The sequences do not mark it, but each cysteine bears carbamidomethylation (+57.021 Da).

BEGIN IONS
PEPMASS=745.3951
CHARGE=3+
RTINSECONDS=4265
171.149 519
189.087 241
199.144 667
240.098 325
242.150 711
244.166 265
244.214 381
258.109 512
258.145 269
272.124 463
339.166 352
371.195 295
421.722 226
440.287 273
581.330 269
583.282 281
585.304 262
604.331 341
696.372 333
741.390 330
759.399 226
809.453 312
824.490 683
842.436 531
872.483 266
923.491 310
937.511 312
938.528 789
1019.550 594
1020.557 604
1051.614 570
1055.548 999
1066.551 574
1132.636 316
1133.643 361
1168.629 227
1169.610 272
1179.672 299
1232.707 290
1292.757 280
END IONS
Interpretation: STTVGHILQELGGVTHSQIEK (prob. 99%)
Mods: none | Molecular formula: C96H160N28O33 | Monoisotopic mass: 2233.1703 Da | Matched intensity: 36% | Species: Entamoeba histolytica | Measured neutral mass: 2233.163 Da | Order taken from the database: S1-T2, T3-H6, G12-V14, S17-K21
Annotated peaks: 189.087 is b2 | 258.145 is y2-H2O | 272.124 is b3-H2O | 371.195 is y6^2 | 421.722 is y7^2 | 583.282 is b6 | 604.331 is y5 | 696.372 is b7 | 741.390 is y6 | 809.453 is b8 | 842.436 is y7 | 937.511 is b9 | 1055.548 is y10 | 1066.551 is b10 | 1168.629 is y11
Likely co-fragmented peptide: VVLQINPIELQPK, charge 2, m/z 745.95; its peaks: 199.144 is b2 | 244.166 is y2 | 440.287 is b4 | 824.490 is y7 | 938.528 is y8 | 1051.614 is y9 | 1179.672 is y10 | 1292.757 is y11

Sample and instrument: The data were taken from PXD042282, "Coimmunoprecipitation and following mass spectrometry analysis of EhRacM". Origin (species): Entamoeba histolytica HM-1:IMSS. Experimental condition: strain: HM-1:IMSS; material: trophozoites; genotype: HA-EhRacM overexpression; treatment: DSP crosslinking; medium: BIS medium; extract: anti-HA co-immunoprecipitation eluate. The protein sample was treated with trypsin for digestion. The instrument in this experiment was Orbitrap Fusion Lumos.